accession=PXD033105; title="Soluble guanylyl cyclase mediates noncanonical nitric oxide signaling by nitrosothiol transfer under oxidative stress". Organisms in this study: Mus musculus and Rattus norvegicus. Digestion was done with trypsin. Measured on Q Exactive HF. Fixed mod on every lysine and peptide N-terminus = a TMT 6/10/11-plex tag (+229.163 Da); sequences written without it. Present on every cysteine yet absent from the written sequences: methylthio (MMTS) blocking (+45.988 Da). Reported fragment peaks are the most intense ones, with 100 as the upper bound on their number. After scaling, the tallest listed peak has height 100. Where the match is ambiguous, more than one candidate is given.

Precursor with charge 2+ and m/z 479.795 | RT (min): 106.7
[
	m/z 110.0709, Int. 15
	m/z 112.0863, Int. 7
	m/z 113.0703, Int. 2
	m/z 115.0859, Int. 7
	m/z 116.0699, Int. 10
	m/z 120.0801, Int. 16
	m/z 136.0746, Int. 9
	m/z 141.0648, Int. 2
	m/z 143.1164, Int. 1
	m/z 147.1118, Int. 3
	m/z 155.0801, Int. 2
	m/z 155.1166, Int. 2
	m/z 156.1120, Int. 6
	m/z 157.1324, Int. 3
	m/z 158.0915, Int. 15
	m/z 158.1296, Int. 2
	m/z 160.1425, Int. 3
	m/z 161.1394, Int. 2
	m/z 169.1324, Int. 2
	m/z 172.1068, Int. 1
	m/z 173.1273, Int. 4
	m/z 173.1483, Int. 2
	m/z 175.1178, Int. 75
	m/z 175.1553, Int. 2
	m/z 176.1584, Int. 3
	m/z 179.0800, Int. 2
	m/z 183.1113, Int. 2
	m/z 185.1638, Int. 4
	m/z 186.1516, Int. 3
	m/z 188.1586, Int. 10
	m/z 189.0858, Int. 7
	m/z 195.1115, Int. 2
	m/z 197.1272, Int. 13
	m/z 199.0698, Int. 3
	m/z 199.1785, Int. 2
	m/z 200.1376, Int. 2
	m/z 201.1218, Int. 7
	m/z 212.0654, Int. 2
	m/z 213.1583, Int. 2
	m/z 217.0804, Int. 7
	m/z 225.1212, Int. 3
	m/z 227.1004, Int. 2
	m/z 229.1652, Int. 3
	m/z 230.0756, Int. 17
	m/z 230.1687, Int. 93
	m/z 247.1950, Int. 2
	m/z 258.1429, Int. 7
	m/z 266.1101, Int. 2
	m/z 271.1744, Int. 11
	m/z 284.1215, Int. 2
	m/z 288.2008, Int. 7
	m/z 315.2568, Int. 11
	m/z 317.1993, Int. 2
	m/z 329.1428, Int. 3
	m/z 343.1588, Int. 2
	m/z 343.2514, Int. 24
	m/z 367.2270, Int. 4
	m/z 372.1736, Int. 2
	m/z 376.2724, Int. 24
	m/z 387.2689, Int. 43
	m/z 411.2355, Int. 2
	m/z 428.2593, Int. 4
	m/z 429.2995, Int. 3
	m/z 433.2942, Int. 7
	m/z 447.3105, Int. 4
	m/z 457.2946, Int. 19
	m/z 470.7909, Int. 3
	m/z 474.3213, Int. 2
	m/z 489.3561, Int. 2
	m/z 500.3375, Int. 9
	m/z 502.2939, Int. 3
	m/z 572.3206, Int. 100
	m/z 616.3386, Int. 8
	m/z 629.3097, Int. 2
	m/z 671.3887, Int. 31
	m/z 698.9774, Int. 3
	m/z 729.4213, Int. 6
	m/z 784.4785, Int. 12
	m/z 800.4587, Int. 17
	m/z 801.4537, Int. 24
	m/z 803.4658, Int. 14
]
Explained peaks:
- 112.0863: immonium R-NH3
- 158.0915: y1-NH3
- 175.1178: y1
- 185.1638: internal-VL-CO
- 213.1583: internal-VL
- 230.1687: whole tag
- 271.1744: y2-NH3
- 288.2008: y2
- 387.2689: y3
- 429.2995: a3
- 457.2946: b3
- 470.7909: prec-H2O++
- 502.2939: y4
- 572.3206: b4
- 671.3887: b5
- 784.4785: b6
Rank 1: AVGDVLR 70%
Measured neutral mass: 957.575 Da